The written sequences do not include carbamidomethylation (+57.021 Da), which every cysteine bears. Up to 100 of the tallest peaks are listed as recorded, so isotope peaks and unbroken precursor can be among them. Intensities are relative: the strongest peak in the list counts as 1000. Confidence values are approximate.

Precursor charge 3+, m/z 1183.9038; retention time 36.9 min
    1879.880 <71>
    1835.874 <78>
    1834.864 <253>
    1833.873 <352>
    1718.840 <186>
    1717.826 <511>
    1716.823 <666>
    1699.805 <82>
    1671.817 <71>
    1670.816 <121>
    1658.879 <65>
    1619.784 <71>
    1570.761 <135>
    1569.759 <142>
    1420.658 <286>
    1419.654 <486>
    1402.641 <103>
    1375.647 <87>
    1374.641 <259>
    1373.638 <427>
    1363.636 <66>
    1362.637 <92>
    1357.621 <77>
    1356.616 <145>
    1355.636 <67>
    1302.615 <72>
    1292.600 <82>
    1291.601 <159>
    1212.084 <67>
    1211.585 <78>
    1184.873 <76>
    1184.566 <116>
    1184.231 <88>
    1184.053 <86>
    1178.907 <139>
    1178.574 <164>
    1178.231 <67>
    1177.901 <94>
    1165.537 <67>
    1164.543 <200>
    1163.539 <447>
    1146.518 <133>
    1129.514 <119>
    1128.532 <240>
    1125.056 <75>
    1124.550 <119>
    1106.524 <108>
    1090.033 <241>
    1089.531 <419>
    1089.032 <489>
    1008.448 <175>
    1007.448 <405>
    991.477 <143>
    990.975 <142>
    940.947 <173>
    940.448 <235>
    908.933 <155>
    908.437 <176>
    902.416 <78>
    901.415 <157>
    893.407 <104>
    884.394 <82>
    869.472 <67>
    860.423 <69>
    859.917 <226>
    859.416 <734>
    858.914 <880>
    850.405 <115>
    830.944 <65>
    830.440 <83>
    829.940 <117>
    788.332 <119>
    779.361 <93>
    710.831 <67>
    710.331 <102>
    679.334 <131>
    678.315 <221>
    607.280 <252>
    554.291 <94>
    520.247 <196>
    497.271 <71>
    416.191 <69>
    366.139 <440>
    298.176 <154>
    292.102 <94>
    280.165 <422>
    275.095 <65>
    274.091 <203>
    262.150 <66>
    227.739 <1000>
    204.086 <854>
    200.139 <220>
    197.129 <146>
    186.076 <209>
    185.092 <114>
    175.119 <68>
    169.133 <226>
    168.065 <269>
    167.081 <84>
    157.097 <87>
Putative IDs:
* NIPGFNNSGNISSAPVTYPSIGAQGVNNTASGSNSR, probability 99%
PTMs: none
Molecular formula: C148H233N47O55
Matched intensity: 76%
Backbone bonds with an ion: 21 of 35
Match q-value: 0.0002
Ion assignments: 157.097: int(GV) | 167.081: int(PS-H2O) | 169.133: int(PV-CO) | 175.119: y1 | 185.092: int(PS) | 197.129: int(PV) | 200.139: a2 | 262.150: y2 | 280.165: int(PVT-H2O) | 298.176: int(PVT) | 416.191: int(PGFN) | 520.247: y5 | 554.291: int(PSIGAQ) | 607.280: y6 | 678.315: y7 | 710.331: y15++ | 710.831: y15++ 13C | 779.361: y8 | 850.405: y18-NH3++ | 858.914: y18++ | 859.416: y18++ 13C | 859.917: y18++ 13C2 | 860.423: y18++ 13C3 | 884.394: b9-NH3 | 893.407: y9 | 901.415: b9 | 902.416: b9 13C | 940.448: y19++ | 940.947: y19++ 13C | 990.975: y20++ | 991.477: y20++ 13C | 1007.448: y10 | 1008.448: y10 13C | 1089.032: y22++ | 1089.531: y22++ 13C | 1090.033: y22++ 13C2 | 1106.524: y11 | 1124.550: y23++ | 1125.056: y23++ 13C | 1128.532: b11 | 1146.518: y12-NH3 | 1163.539: y12 | 1164.543: y12 13C | 1165.537: y12 13C2 | 1177.901: prec-H2O+++ | 1178.231: prec-H2O+++ 13C | 1178.574: prec-H2O+++ 13C2 | 1178.907: prec-H2O+++ 13C3 | 1211.585: y25++ | 1212.084: y25++ 13C | 1291.601: y13 | 1292.600: y13 13C | 1302.615: b13 | 1355.636: b14-H2O | 1356.616: b14-NH3 | 1357.621: b14-NH3 13C | 1362.637: y14 | 1363.636: y14 13C | 1373.638: b14 | 1374.641: b14 13C | 1375.647: b14 13C2 | 1402.641: y15-NH3 | 1419.654: y15 | 1420.658: y15 13C | 1569.759: b16 | 1570.761: b16 13C | 1619.784: y17 | 1670.816: b17 | 1671.817: b17 13C | 1699.805: y18-NH3 | 1716.823: y18 | 1717.826: y18 13C | 1718.840: y18 13C2 | 1833.873: b18 | 1834.864: b18 13C | 1835.874: b18 13C2 | 1879.880: y19

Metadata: Enzyme: trypsin. Note that fragmentation was by HCD.